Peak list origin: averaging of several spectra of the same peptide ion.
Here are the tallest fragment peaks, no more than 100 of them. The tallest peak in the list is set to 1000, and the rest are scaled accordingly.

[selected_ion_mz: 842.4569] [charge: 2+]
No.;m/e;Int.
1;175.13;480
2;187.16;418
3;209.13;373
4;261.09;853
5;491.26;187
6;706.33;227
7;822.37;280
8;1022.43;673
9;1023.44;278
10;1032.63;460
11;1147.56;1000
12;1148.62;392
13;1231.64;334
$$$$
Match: NILLAHAEAVDLYNK
Confidence: fairly high
Modified residues: none
Monoisotopic mass: 1682.8992 Da
Stretches of unproven order: N1-H6, A7-E8, A9-V10, L12-Y13, N14-K15
Assignments: y2+ 261.09; y7+ 822.37; y9+ 1022.43; y9+ isotope 1023.44; b10+ 1032.63; b11+ 1147.56; b11+ isotope 1148.62

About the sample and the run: Source organism: Zea mays. Tandem mass spectra were obtained by HCD. Fragment tolerance: 0.5 m/z.